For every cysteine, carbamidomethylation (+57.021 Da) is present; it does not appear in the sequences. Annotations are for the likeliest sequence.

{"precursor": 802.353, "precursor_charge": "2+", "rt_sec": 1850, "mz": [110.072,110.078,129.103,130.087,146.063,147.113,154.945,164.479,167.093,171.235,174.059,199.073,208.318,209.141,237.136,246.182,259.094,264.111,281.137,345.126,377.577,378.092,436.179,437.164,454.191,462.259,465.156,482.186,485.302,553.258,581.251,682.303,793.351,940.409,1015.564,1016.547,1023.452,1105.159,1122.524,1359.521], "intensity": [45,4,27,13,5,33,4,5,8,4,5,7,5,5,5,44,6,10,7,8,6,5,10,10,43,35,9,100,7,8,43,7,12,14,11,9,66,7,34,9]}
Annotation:
| m/z | ion |
|---|---|
| 147.113 | y1 |
| 246.182 | y2 |
| 462.259 | y4 |
| 793.351 | y7 |
| 1023.452 | y9 |
| 1122.524 | y10 |
| 174.059 | b1 |
| 345.126 | b3 |
| 482.186 | b4 |
| 581.251 | b5 |
| 682.303 | b6 |
| 129.103 | y1-H2O |
| 130.087 | y1-NH3 |
| 553.258 | y10-NH3(2+) |
| 465.156 | b4-NH3 |
| 146.063 | a1 |
| 454.191 | a4 |
| 209.141 | internal HV-CO |
| 237.136 | internal HV |
| 259.094 | internal EE |
| 110.072 | imm. H |
Assignment: [+42.0106]-MNGHVTEESDSEVK (99%)
PTMs: acetylation on the N-terminus
Chemical formula: C64H102N18O28S
Calculated mass: 1602.6832 Da
Explained intensity: 79%
Bond coverage: 9 of 13
Neutral mass: 1602.691 Da
Order not fixed by the main ion series: N2-G3, E8-D10, S11-E12

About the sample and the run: Sample origin: Homo sapiens. Peptide fragmentation: HCD.